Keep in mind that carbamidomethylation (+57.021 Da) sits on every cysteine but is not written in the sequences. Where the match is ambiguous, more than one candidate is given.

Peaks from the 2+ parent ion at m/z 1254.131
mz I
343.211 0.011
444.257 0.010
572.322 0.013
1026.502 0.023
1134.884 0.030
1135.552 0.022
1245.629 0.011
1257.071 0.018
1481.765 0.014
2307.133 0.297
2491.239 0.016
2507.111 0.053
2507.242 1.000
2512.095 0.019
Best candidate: VTPPASMNDLPALTDDTPVQTAPR, tentative, 60%; none of these, tentative, 40%
Measured neutral mass: 2506.247 Da
Peaks accounted for: 343.211 is y3 | 444.257 is y4 | 572.322 is y5 | 1026.502 is b10 | 1245.629 is precursor-NH3^2 | 1481.765 is y14 | 2307.133 is y22 | 2507.242 is precursor

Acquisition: Sample source (organism): Caulobacter vibrioides NA1000. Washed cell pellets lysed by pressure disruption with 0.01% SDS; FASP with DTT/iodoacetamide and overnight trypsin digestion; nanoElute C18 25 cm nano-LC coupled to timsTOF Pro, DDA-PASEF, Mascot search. The sample: strain: NA1000; material: whole cells. The protease here was trypsin. Data acquired on timsTOF Pro.